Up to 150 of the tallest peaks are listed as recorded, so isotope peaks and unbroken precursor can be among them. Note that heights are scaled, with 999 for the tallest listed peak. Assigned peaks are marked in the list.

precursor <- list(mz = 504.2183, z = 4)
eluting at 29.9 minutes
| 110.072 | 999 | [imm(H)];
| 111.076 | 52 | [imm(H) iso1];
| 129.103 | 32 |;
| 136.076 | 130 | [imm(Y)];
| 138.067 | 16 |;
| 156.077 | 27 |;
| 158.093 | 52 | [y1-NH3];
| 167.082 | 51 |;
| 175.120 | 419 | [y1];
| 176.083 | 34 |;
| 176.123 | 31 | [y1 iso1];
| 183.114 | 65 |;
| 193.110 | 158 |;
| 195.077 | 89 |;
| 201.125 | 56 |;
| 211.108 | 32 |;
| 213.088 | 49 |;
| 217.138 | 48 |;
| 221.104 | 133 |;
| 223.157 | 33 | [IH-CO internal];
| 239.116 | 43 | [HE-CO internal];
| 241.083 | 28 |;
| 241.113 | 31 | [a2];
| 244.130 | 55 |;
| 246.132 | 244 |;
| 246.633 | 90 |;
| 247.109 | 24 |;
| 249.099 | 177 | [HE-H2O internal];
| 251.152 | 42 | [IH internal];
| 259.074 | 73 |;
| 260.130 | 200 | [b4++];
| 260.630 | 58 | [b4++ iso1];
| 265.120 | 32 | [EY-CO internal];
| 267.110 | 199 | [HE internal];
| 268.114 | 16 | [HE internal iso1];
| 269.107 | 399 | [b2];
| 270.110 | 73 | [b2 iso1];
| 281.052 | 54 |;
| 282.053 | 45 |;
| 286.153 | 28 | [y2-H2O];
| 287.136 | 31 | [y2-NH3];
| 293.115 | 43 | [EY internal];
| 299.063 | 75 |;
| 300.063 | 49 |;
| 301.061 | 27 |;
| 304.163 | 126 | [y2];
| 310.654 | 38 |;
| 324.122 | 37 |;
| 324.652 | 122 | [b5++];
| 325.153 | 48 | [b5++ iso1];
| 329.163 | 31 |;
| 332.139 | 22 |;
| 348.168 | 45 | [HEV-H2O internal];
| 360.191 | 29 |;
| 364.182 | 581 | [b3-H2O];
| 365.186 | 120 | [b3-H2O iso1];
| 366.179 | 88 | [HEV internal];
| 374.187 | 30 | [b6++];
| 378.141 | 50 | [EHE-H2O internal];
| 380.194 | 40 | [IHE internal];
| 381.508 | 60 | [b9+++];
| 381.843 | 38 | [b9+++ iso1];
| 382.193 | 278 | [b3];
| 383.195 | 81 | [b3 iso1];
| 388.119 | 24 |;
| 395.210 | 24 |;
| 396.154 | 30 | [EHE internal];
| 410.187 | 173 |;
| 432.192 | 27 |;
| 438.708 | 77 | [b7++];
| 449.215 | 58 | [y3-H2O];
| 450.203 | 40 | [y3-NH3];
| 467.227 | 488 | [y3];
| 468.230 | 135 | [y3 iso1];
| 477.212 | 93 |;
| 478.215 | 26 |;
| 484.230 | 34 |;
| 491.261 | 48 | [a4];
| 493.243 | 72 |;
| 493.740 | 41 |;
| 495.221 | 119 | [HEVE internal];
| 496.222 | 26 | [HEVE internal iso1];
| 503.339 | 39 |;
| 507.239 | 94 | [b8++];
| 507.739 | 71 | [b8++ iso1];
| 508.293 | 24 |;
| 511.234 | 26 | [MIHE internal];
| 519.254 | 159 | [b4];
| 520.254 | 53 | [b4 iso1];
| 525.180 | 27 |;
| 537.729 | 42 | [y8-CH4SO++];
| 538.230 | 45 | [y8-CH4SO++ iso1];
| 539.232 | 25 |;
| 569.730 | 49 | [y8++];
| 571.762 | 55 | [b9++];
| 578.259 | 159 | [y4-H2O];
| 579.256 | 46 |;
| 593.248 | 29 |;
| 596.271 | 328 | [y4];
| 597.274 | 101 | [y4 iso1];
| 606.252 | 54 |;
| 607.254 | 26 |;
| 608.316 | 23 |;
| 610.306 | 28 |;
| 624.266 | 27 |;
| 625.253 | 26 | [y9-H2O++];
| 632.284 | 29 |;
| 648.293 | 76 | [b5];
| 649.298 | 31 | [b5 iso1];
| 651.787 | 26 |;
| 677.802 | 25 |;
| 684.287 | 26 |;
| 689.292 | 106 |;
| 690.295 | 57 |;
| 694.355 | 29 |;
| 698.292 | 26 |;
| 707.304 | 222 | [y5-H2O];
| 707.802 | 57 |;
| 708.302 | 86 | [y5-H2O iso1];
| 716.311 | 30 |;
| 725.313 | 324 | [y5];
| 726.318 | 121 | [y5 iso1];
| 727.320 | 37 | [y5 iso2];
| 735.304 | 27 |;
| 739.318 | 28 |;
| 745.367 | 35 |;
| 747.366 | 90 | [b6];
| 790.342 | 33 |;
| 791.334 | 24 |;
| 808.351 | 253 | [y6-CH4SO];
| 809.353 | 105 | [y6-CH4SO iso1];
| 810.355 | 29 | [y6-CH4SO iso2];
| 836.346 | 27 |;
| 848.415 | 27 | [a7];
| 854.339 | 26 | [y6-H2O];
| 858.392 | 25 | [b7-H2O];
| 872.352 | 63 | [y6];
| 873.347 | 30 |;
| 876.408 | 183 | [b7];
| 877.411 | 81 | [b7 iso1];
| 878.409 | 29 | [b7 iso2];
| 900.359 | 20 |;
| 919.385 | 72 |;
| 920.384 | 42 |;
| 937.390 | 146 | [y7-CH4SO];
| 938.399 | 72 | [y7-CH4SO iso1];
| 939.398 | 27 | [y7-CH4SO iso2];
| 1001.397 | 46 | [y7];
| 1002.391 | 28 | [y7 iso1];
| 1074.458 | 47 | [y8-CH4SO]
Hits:
1. HMIHEVEHEM[+15.9949]EEYER [firm, 99%]
Modified residues: oxidation on M10
Formula: C84H124N24O30S2
Calculated monoisotopic mass: 2012.8357 Da
Precursor mass error: +4.2 ppm
Intensity explained: 73%
Bonds covered: 13 of 14
Source protein: Spindle and centriole-associated protein 1 (SPICE1, Q8N0Z3)
Location: 336-350
Organism: Homo sapiens
Precursor neutral mass: 2012.844 Da

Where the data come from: Organism of origin: Homo sapiens. The peptides result from digestion with trypsin. MS2 fragmentation method: HCD.